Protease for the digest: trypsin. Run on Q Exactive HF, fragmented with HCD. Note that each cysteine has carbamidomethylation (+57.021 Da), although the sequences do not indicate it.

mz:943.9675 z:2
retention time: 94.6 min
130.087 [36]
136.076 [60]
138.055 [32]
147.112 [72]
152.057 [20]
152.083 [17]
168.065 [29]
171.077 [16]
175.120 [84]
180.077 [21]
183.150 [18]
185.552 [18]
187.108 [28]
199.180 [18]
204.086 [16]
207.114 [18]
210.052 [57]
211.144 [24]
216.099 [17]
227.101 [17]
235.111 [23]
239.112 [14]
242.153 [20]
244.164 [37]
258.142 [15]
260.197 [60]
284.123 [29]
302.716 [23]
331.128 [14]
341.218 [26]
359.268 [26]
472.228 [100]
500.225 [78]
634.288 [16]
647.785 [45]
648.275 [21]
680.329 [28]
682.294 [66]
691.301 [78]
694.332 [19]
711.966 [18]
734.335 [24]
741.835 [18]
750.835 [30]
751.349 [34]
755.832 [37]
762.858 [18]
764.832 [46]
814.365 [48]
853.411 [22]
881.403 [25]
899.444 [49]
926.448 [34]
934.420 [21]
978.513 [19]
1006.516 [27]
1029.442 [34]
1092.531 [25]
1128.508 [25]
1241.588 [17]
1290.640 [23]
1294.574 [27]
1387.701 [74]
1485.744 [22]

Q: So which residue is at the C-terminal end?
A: Lysine [K].

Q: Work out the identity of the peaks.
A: {"y1": 147.112, "y2": 260.197, "y3": 359.268, "y10": 1006.516, "y12": 1290.640, "y13": 1387.701, "b2": 235.111, "b5": 500.225, "b7": 734.335, "b8": 881.403, "b13": 1294.574, "b13(2+)": 647.785, "b14(2+)": 691.301, "b15(2+)": 764.832, "b16(2+)": 814.365, "y1-17": 130.087, "b14-18(2+)": 682.294, "b15-18(2+)": 755.832, "a2": 207.114, "a5": 472.228, "a8": 853.411}

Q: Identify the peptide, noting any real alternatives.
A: {"SFAGHPHFGPGSDSFVIK": 0.99}

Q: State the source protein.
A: Unconventional myosin-Ie (hum-1, Q19901, Caenorhabditis elegans), residues 486 to 503.

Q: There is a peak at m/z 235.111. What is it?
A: Peak at m/z 235.111, assigned b2: the first 2 residues (SF), charge 1+.